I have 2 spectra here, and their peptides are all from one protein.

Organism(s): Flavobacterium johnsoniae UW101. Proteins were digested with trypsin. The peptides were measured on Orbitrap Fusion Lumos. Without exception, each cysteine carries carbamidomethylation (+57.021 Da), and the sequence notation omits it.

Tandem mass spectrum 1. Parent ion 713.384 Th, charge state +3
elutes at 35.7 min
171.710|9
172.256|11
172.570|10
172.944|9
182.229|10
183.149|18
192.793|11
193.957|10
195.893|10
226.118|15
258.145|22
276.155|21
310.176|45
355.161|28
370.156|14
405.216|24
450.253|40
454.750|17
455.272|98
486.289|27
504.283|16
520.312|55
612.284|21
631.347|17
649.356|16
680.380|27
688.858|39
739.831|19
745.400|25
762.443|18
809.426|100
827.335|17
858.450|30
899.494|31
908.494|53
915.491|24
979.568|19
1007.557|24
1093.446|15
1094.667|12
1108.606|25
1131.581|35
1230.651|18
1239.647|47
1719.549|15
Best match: RQAVPQEVVTMHIEPLYK (99%)
Annotated peaks:
ion	m/z
b_7	809.43
b_4	455.27
y_4	520.31
b_8	908.49
b_11	1239.65
y_2	310.18
y_7²⁺	450.25
b_12²⁺	688.86
y_9	1131.58
y_7	899.49
b_15²⁺	858.45
int(PQE)	355.16
b_6	680.38
b_13²⁺	745.40
b_10	1108.61
b_9	1007.56
b_7²⁺	405.22
a_9	979.57
y_10	1230.65
y_6	762.44
y_5-H2O	631.35
b_8²⁺	454.75
y_5	649.36
b_9²⁺	504.28
int(PQ)	226.12
int(TMH)	370.16

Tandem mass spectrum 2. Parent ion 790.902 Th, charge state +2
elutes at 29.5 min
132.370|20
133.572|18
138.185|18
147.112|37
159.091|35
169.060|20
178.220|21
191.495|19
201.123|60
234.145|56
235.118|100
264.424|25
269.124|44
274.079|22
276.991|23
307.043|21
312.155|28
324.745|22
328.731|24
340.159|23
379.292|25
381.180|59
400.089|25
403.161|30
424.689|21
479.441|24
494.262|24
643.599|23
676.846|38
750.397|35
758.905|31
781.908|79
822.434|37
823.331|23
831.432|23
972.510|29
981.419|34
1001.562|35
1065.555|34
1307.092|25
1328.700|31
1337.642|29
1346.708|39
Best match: EVTWDKTQVIM(+15.99)SK (99%)
Annotated peaks:
ion	m/z
a_2	201.12
y_3	381.18
y_2	234.15
y_11²⁺	676.85
y_1	147.11
y_7	822.43
y_9-CH4SO	1001.56
imm W	159.09
y_9	1065.56
parent-CH4SO²⁺	758.91
int(TWD)	403.16
b_3-H2O	312.16
y_4	494.26

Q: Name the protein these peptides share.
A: PAS/PAC sensor protein (Fjoh_2525, A5FGW8).

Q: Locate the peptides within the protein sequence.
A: EVTWDKTQVIMSK (17-29), RQAVPQEVVTMHIEPLYK (122-139).

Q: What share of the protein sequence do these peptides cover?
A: 15%, that is 31 of 208 residues.